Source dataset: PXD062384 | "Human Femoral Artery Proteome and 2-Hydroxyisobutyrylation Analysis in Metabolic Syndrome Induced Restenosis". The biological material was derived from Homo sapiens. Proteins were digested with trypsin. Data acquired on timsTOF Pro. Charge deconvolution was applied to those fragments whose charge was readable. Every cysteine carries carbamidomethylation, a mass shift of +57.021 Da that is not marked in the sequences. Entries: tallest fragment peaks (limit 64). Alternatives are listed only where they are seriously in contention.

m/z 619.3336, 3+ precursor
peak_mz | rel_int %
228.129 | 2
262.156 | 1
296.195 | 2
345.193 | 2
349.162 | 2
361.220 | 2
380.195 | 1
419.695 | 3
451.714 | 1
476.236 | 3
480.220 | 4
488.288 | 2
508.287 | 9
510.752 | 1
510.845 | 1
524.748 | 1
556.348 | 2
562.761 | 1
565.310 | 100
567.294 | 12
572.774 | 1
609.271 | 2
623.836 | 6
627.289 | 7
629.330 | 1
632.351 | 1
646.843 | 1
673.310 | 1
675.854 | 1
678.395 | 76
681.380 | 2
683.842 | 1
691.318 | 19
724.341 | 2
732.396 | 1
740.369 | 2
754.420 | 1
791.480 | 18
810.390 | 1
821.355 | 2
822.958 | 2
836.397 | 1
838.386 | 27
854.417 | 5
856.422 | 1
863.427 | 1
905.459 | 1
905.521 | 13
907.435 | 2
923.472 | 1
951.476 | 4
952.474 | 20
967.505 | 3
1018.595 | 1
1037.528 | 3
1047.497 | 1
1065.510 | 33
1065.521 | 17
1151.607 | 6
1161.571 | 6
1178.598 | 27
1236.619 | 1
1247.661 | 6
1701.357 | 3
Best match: NPHPSSAFLNLIGFVSR
Estimated probability: 0.99
Calculated monoisotopic mass: 1854.9741 Da
Intensity explained: 73%
Bonds covered: 10 of 16
Observed mass: 1854.979 Da
Residues whose order the peaks leave open: N1-P2, P4-A7, V15-R17
Explained peaks: 349.162 b3, 361.220 y3, 419.695 b8 2+, 476.236 b9 2+, 488.288 internal-FLNL, 508.287 y4, 524.748 b10-NH3 2+, 565.310 y5, 673.310 b7-H2O, 678.395 y6, 691.318 b7, 754.420 y14 2+, 791.480 y7, 810.390 a8, 821.355 b8-NH3, 822.958 y15 2+, 838.386 b8, 905.521 y8, 923.472 a9, 951.476 b9, 1018.595 y9, 1047.497 b10-H2O, 1065.510 b10, 1161.571 b11-NH3, 1178.598 b11